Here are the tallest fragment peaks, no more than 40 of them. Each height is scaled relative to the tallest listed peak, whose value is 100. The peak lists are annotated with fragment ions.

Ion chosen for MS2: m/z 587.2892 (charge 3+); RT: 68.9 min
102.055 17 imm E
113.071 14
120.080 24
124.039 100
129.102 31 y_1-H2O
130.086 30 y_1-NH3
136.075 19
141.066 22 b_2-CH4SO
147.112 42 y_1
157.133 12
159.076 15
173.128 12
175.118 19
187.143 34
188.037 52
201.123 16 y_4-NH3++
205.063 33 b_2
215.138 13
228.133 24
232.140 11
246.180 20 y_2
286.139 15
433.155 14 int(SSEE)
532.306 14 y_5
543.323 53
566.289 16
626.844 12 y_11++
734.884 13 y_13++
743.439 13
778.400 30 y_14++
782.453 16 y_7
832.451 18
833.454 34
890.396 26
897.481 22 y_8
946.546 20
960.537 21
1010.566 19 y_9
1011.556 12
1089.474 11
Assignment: GM[Oxidation]SSEEIIDHINTAVK (99%)
Mods: oxidation on M2 | Theoretical neutral mass: 1758.8458 Da | Error: -0.0 ppm | Matched intensity: 37% | Backbone bonds with an ion: 9 of 15 | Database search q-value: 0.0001 | Measured neutral mass: 1758.846 Da | Residues the ladder does not order: G1-M2, S4-E5, E6-I7, H10-I11, N12-A14

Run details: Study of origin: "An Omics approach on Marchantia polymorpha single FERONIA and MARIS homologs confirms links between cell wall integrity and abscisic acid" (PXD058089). Taxon: Marchantia polymorpha. Sample details: run type: fraction series; material: thallus with rhizoids; pooled conditions: Tak-1, Tak-2, Mpfer-1, Mpmri-1; extract: strong cation exchange fractionation; fraction: SCX fraction 6. Enzyme: trypsin. The spectra come from Q Exactive Plus, and fragmentation was by HCD.